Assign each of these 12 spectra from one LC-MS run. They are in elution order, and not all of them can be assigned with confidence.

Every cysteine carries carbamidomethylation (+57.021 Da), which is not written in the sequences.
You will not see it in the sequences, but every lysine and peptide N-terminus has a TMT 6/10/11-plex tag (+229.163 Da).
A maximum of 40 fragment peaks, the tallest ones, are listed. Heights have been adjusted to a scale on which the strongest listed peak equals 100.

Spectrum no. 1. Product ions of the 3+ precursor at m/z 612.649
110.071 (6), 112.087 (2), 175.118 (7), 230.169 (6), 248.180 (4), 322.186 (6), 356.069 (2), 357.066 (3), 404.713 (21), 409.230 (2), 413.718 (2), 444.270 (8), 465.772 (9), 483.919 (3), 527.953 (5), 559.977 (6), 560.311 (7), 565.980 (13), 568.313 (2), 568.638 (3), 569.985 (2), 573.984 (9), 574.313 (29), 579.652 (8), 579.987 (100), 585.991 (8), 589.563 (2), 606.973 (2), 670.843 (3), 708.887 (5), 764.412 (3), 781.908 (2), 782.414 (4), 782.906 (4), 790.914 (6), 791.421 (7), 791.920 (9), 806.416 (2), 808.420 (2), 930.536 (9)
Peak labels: immonium R-NH3 = 112.09 | y1 = 175.12 | cleaved tag = 230.17 | y2 = 322.19 | y7-H3PO4 2+ = 404.71 | b4 2+ = 465.77 | prec-H3PO4 3+ = 579.99 | prec-NH3 3+ = 606.97 | b9-H3PO4 2+ = 708.89 | b10-H3PO4 2+ = 782.41 | y7-H3PO4 = 808.42 | b4 = 930.54
Matches:
#1 NKNDGFRGS[Phospho]FR, probability 90%

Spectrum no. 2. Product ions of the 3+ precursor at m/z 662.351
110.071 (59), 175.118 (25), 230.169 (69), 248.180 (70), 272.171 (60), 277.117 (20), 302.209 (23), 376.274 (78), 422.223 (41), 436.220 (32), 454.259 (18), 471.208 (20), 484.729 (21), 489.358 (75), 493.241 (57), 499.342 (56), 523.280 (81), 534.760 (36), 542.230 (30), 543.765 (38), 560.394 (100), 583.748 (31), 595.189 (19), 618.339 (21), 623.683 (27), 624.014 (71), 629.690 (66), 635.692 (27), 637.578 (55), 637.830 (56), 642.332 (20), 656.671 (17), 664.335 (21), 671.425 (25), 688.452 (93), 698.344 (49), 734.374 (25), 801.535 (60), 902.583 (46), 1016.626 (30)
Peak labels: immonium H = 110.07 | cleaved tag = 230.17 | y1 = 376.27 | b6-H3PO4 2+ = 436.22 | b2 = 454.26 | y2 = 489.36 | b7-H3PO4 2+ = 493.24 | b3-H3PO4 = 523.28 | b7 2+ = 542.23 | b8-H3PO4 2+ = 543.77 | y3 = 560.39 | b8-H2O 2+ = 583.75 | prec-H3PO4 3+ = 629.69 | prec-NH3 3+ = 656.67 | b10-H3PO4 2+ = 664.34 | y4-NH3 = 671.43 | y4 = 688.45 | b5-H3PO4 = 734.37 | y5 = 801.54 | y6 = 902.58 | y7 = 1016.63
Matches:
#1 SHS[Phospho]PNHNTLQALK, probability 95%

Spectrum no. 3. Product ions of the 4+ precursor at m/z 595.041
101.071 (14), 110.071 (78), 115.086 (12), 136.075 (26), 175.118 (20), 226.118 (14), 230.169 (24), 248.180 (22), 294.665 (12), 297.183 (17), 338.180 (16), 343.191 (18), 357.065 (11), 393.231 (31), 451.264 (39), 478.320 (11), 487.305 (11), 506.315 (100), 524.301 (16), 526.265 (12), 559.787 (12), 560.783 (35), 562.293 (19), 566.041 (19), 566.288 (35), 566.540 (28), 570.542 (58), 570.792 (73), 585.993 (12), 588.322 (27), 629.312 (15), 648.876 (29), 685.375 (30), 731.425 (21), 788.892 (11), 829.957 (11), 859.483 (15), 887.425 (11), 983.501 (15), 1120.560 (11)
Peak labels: immonium Q = 101.07 | immonium H = 110.07 | immonium Y = 136.08 | y1 = 175.12 | PQ internal = 226.12 | cleaved tag = 230.17 | y4 2+ = 294.67 | y2 = 338.18 | y5 2+ = 343.19 | b1 = 393.23 | y3 = 451.26 | a2 = 478.32 | b2 = 506.32 | y9-H3PO4 2+ = 560.78 | prec-H3PO4 4+ = 570.54 | prec-H3PO4 4+ isotope = 570.79 | y4 = 588.32 | y10-H3PO4 2+ = 629.31 | y5 = 685.38 | b4 = 731.43 | b5 = 859.48 | y14-H3PO4 2+ = 887.43 | y8-H3PO4 = 983.50 | y9-H3PO4 = 1120.56
Matches:
#1 YIPQQYHHQST[Phospho]PHLYR, probability 75%
#2 YIPQQYHHQS[Phospho]TPHLYR, probability 25%
The peaks do not settle the modification site.

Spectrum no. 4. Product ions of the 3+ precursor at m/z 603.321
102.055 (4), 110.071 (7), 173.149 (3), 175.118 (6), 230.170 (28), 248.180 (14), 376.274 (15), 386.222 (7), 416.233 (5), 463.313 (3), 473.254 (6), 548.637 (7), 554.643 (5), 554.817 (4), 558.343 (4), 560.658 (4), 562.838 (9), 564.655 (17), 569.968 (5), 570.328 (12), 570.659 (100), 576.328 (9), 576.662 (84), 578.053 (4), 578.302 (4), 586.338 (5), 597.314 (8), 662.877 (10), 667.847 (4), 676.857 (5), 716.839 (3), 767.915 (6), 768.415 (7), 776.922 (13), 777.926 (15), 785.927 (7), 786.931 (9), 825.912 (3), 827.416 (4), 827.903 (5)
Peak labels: immonium E = 102.06 | cleaved tag = 230.17 | y1 = 376.27 | b2-H3PO4 = 386.22 | y5 2+ = 562.84 | prec-H3PO4 3+ = 570.66 | prec-H2O 3+ = 597.31 | y7 2+ = 662.88 | b8-H3PO4 2+ = 667.85 | b8 2+ = 716.84
Matches:
#1 SS[Phospho]AEFKEDK, probability 50%
#2 S[Phospho]SAEFKEDK, probability 40%
The peaks do not settle the modification site.

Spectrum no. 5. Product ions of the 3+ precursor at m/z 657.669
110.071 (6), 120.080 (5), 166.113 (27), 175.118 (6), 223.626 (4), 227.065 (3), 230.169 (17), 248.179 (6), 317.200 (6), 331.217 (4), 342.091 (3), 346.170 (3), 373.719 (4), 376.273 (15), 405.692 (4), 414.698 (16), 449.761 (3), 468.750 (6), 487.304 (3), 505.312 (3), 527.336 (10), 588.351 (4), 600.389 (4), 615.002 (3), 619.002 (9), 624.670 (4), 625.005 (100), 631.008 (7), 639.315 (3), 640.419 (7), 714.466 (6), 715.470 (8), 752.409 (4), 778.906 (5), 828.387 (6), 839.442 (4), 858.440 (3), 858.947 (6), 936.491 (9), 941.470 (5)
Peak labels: immonium F = 120.08 | y2 2+ = 166.11 | y1 = 175.12 | y3 2+ = 223.63 | cleaved tag = 230.17 | b1 = 317.20 | y2 = 331.22 | b3 = 527.34 | prec-H3PO4 3+ = 625.01 | b4 = 640.42 | y14-H3PO4 2+ = 778.91
Matches:
#1 SPLISQGS[Phospho]LGFEDRR, probability 50%
#2 SPLIS[Phospho]QGSLGFEDRR, probability 40%
The peaks do not settle the modification site.

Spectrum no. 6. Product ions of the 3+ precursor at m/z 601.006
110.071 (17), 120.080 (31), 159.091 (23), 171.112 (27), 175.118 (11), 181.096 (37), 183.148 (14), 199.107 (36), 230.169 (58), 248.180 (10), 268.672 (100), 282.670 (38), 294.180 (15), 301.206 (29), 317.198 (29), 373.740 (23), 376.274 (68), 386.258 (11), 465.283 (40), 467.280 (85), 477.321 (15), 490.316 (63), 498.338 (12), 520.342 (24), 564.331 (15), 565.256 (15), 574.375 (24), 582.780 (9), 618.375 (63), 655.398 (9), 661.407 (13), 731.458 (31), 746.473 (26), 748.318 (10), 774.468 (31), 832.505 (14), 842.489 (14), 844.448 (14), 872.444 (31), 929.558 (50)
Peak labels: PT-CO internal = 171.11 | PT-H2O internal = 181.10 | PT internal = 199.11 | cleaved tag = 230.17 | b1 = 301.21 | y1 = 376.27 | y6 2+ = 465.28 | b3-H3PO4 = 467.28 | y2 = 490.32 | b4-H3PO4 = 564.33 | b3 = 565.26 | y3 = 618.38 | y4 = 731.46 | b6-H3PO4 = 774.47 | y5 = 832.51 | a6 = 844.45 | b6 = 872.44 | y6 = 929.56
Matches:
#1 APS[Phospho]PPIPTIQNK, probability 99%

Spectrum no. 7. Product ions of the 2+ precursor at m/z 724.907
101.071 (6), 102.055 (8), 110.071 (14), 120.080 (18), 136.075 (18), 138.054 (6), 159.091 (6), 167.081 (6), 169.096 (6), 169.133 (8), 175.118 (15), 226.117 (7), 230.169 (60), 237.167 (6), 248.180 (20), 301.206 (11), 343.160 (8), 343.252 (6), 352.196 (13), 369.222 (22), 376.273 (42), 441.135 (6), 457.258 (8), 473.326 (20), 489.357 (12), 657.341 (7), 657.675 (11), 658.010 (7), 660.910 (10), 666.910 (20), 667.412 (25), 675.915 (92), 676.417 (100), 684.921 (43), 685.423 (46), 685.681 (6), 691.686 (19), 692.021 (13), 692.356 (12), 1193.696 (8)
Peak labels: y1 = 175.12 | cleaved tag = 230.17 | b1 = 301.21 | y3-NH3 = 352.20 | y3 = 369.22 | SS[Phospho]VS internal = 441.14 | b3-H3PO4 = 457.26 | prec-H3PO4 2+ = 675.92 | prec-H3PO4 2+ isotope = 676.42
Matches:
#1 ASS[Phospho]VSLILPPR, probability 45%
#2 AS[Phospho]SVSLILPPR, probability 25%
#3 ASSVS[Phospho]LILPPR, probability 20%
The peaks do not settle the modification site.

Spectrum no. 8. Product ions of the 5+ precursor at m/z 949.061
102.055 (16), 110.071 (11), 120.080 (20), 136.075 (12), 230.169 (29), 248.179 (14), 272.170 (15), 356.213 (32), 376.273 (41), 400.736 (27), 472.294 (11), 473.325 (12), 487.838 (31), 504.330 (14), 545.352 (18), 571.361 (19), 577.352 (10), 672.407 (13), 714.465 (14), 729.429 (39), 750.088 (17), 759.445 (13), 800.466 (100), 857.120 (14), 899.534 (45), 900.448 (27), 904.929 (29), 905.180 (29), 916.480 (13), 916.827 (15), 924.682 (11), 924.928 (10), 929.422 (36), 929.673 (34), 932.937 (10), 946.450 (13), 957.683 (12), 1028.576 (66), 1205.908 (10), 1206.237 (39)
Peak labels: immonium E = 102.06 | immonium H = 110.07 | cleaved tag = 230.17 | y1 = 376.27 | b2 = 472.29 | y4 2+ = 487.84 | y5 2+ = 545.35 | b3 = 571.36 | b4 = 672.41 | b5 = 729.43 | y13 3+ = 750.09 | y9 2+ = 759.45 | b6 = 800.47 | b7 = 899.53 | b8 = 1028.58
Matches:
#1 EIVTGAVEPTDEECEWHS[Phospho]DKEEDELADDLQKK, probability 65%
#2 EIVTGAVEPT[Phospho]DEECEWHSDKEEDELADDLQKK, probability 20%
The peaks do not settle the modification site.

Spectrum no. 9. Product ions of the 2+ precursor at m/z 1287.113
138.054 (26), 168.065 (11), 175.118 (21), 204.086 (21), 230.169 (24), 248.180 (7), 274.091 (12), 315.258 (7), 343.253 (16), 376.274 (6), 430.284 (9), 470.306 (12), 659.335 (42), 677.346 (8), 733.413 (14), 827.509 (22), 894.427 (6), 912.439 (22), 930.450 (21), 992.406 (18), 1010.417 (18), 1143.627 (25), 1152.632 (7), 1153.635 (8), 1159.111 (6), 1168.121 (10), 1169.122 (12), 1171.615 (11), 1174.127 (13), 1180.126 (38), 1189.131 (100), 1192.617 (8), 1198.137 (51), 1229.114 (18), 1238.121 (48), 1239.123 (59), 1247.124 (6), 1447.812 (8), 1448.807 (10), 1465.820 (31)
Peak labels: y1 = 175.12 | cleaved tag = 230.17 | a1 = 315.26 | b1 = 343.25 | b2 = 430.28 | y4 = 470.31 | b4-H2O = 659.34 | b4 = 677.35 | y14 2+ = 733.41 | y7 = 827.51 | b7-H3PO4 = 1010.42 | prec-H3PO4 2+ = 1238.12 | y14-H2O = 1447.81 | y14-H2O isotope = 1448.81 | y14 = 1465.82
Matches:
#1 ISCSPS[Phospho]S[Phospho]PPSSGGRPLFPVVR, probability 50%
#2 ISCS[Phospho]PSS[Phospho]PPSSGGRPLFPVVR, probability 30%
The peaks do not settle the modification site.

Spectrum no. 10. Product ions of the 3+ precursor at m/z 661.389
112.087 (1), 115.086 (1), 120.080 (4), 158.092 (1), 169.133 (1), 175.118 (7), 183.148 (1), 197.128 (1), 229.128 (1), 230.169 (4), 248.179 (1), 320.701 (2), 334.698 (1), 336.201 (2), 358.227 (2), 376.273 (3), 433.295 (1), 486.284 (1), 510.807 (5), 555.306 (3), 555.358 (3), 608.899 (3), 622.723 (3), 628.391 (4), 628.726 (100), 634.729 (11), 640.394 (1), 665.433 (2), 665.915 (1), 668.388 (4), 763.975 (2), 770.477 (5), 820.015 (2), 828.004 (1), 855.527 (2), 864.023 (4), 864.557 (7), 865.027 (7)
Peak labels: immonium R-NH3 = 112.09 | y1-NH3 = 158.09 | PV-CO internal = 169.13 | y1 = 175.12 | PV internal = 197.13 | y2-NH3 = 229.13 | cleaved tag = 230.17 | b1 = 358.23 | b2 = 486.28 | b7-H3PO4 2+ = 510.81 | b3-H3PO4 = 555.31 | y5 = 555.36 | y11 2+ = 608.90 | prec-H3PO4 3+ = 628.73 | y12 2+ = 665.43 | b4-H3PO4 = 668.39 | y14-H3PO4 2+ = 763.98 | b12-H3PO4 2+ = 770.48 | b13-H3PO4 2+ = 820.02 | b14-H3PO4 2+ = 855.53 | y8 = 864.56
Matches:
#1 QQS[Phospho]LPVRPVIPLVAR, probability 99%

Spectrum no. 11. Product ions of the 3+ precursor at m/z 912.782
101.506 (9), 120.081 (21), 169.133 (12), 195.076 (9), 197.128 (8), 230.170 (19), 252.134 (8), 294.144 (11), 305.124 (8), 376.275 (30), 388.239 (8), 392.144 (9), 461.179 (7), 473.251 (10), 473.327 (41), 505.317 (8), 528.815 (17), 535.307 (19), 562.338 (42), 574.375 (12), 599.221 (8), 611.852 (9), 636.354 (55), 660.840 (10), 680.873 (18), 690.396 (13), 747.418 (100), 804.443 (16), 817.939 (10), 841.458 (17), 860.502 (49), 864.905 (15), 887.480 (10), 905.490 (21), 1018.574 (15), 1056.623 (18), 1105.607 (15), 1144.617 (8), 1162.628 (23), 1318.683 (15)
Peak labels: immonium F = 120.08 | PV-CO internal = 169.13 | PV internal = 197.13 | cleaved tag = 230.17 | y1 = 376.28 | b2 = 388.24 | PS[Phospho]PV internal = 461.18 | y2 = 505.32 | y8 2+ = 528.82 | b3 = 535.31 | y3 = 562.34 | y10-H3PO4 2+ = 611.85 | b4 = 636.35 | y10 2+ = 660.84 | y4 = 690.40 | y5 = 747.42 | b6 = 804.44 | y6 = 860.50 | b7-H2O = 887.48 | b7 = 905.49 | b8 = 1018.57 | y8 = 1056.62 | b9 = 1105.61 | b10-H2O = 1144.62 | b10 = 1162.63 | b12-H3PO4 = 1318.68
Matches:
#1 SAFTPATLSGSS[Phospho]PS[Phospho]PVLGQGEK, probability 90%
#2 SAFTPATLSGS[Phospho]SPS[Phospho]PVLGQGEK, probability 5%
The peaks do not settle the modification site.

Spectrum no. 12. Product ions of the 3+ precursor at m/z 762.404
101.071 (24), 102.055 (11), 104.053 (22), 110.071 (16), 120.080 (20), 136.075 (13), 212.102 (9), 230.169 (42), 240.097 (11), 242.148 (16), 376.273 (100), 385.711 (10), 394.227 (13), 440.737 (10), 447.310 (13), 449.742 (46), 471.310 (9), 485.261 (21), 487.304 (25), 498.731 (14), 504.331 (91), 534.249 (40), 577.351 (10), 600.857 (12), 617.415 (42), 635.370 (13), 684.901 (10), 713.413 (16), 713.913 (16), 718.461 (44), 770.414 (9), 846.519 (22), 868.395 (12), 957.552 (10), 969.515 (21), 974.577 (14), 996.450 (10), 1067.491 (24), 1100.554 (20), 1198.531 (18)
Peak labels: immonium Q = 101.07 | immonium E = 102.06 | immonium M = 104.05 | cleaved tag = 230.17 | LQ internal = 242.15 | y1 = 376.27 | b2 = 471.31 | y2-NH3 = 487.30 | y2 = 504.33 | y3 = 617.42 | y4 = 718.46 | b5-H3PO4 = 770.41 | y5 = 846.52 | b5 = 868.40 | y6-NH3 = 957.55 | b7-H3PO4 = 969.52 | y6 = 974.58 | b6 = 996.45 | b7 = 1067.49 | b8-H3PO4 = 1100.55 | b8 = 1198.53
Matches:
#1 QLS[Phospho]TEQAMLQQTLQK, probability 80%
#2 QLST[Phospho]EQAMLQQTLQK, probability 15%
The peaks do not settle the modification site.

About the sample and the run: Species of origin: Danio rerio. Proteins were cut into peptides with trypsin. MS instrument: Q Exactive Plus | fragmentation: HCD.